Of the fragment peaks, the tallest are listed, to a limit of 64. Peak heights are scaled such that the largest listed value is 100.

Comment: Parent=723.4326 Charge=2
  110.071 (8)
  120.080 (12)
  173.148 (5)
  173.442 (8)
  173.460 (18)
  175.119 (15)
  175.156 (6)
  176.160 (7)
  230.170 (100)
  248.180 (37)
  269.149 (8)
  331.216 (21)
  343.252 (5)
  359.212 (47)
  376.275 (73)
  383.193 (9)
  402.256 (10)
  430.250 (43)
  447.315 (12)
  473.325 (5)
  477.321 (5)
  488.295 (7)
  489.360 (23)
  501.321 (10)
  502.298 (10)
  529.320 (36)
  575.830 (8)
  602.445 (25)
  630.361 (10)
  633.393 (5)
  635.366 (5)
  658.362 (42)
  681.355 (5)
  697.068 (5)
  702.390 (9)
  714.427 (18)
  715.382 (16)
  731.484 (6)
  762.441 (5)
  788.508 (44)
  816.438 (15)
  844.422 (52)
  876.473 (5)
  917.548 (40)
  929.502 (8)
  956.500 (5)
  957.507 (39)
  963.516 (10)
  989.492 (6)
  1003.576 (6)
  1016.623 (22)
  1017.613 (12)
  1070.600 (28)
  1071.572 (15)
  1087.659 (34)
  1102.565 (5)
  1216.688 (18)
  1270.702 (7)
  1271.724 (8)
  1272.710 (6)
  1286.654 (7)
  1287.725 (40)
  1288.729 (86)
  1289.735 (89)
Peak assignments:
376.275  y1 +K(tmt)
489.360  y2 +L
602.445  y3 +L
731.484  y4 +E
788.508  y5 +G
917.548  y6 +E
1016.623  y7 +V
1087.659  y8 +A
359.212  b1 +(tmt)-E
430.250  b2 +A
529.320  b3 +V
658.362  b4 +E
715.382  b5 +G
844.422  b6 +E
957.507  b7 +L
1070.600  b8 +L
331.216  a1
402.256  a2
501.321  a3
714.427  prec-H2O 2+
230.170  intact tag
Putative IDs:
1. (tmt)-EAVEGELLK(tmt) [firm]
PTMs: a TMT 6/10/11-plex tag on the N-terminus and a TMT 6/10/11-plex tag on K9 | Explained intensity: 56% | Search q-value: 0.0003

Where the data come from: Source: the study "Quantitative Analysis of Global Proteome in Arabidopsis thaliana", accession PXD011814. The sample material stems from Arabidopsis thaliana. Liquid nitrogen grinding, urea lysis, TCA precipitation, trypsin digestion, TMT 6-plex labelling, high pH RP-HPLC into 18 fractions, nanoLC-MS/MS on Q Exactive with EASY-nLC 1000. Sample conditions: material: seedling. Protease: trypsin. Acquisition details: instrument Q Exactive, fragmentation HCD.